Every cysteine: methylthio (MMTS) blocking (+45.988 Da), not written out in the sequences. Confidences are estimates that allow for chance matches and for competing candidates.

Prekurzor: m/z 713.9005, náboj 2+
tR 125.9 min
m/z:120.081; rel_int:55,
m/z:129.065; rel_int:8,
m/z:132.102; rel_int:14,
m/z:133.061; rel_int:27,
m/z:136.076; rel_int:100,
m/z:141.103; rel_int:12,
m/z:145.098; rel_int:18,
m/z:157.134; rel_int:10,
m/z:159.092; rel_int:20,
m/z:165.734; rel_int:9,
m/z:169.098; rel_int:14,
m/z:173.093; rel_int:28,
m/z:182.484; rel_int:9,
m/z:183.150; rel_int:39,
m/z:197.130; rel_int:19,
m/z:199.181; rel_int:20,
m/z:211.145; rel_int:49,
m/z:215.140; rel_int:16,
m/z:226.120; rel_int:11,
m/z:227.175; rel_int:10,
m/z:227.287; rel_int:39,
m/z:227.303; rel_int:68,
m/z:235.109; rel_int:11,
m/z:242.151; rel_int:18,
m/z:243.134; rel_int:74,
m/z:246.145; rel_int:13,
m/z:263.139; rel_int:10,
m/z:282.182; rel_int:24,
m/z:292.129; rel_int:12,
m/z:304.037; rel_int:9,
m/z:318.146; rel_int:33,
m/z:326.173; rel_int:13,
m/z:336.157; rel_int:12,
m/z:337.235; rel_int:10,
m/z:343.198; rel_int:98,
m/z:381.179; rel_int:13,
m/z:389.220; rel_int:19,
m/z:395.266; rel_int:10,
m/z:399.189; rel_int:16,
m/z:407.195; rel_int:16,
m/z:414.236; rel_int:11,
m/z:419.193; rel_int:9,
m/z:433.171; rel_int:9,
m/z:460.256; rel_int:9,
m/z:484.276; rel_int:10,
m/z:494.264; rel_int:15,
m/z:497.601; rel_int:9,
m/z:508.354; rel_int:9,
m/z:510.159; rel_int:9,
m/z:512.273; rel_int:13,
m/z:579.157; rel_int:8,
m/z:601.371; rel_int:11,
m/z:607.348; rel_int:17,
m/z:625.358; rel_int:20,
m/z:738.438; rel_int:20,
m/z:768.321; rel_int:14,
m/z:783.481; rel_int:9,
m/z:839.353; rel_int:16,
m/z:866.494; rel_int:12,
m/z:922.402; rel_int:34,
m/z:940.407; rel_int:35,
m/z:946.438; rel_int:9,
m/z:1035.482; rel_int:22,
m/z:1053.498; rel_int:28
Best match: ETPAIILQFAPLN, 99%
PTMs: none; Formula: C67H107N15O19; Calculated mass: 1425.7868 Da; Precursor error: -0.2 ppm; Intensity explained: 31%; Bonds covered: 9 of 12; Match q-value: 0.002; Termini: one end was not made by the enzyme
Identified fragments:
- y1, 133.061
- y2, 246.145
- y3, 343.198
- y4, 414.236
- b4, 399.189
- b5, 512.273
- b6, 625.358
- b7, 738.438
- b8, 866.494
- y3-NH3, 326.173
- b4-H2O, 381.179
- b5-H2O, 494.264
- b6-H2O, 607.348
- a5, 484.276
- int. PAI, 282.182
- int. LQF, 389.220
- int. PAII, 395.266
- int. LQFA, 460.256
- int. PAIIL, 508.354
- F immonium, 120.081

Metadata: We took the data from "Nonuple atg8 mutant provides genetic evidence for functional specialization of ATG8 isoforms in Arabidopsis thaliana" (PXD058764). Sample source (organism): Arabidopsis thaliana. Sample conditions: strain: Col-0; material: seedlings, 7-day-old; extract: streptavidin pull-down of biotinylated proteins, on-bead trypsin digest. Digestion: trypsin. Spectra from Orbitrap Exploris 480, fragmentation method HCD.